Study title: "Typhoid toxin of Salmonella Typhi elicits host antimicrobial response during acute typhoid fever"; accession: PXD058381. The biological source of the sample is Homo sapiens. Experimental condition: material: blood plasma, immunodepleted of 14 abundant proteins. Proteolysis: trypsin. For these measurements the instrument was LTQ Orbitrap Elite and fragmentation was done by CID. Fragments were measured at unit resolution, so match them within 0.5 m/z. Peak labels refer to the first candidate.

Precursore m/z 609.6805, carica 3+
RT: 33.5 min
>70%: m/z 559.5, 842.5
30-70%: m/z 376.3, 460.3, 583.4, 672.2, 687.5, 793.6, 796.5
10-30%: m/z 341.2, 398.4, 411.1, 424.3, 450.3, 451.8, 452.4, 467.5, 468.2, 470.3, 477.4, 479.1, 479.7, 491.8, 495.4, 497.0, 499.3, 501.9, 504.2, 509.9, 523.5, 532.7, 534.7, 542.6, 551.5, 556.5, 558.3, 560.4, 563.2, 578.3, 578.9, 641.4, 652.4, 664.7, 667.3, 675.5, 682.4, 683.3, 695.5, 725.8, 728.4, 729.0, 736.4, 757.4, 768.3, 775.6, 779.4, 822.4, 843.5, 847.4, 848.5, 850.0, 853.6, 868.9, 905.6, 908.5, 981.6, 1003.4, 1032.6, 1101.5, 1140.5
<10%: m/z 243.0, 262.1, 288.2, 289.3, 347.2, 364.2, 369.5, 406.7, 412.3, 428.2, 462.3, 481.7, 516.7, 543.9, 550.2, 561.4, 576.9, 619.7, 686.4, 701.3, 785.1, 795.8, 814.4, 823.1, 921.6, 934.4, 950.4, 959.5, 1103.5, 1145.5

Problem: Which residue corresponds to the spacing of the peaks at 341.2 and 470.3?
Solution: Spacing 129.1 -> glutamate (E), residue mass 129.0.

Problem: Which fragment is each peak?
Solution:
347.2: y3
460.3: y4
559.5: y5
687.5: y6
847.4: y7
1032.6: y9
516.7: y9^2
1145.5: y10
341.2: b3
470.3: b4
583.4: b5
682.4: b6
398.4: b7^2
1140.5: b10
560.4: y5 13C
848.5: y7 13C

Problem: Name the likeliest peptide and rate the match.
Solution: RPSEIVIGQC(cam)KVIATR
Match confidence: confident

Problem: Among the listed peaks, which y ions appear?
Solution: y3, y4, y5, y6, y7, y9 and y10.

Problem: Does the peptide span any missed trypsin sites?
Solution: missed=1; after K11.

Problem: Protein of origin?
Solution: Histidine-rich glycoprotein (HRG, P04196), residues 96 to 111.

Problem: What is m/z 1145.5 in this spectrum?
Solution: m/z 1145.5 corresponds to y10, i.e. the last 10 residues (IGQCKVIATR), charge 1+.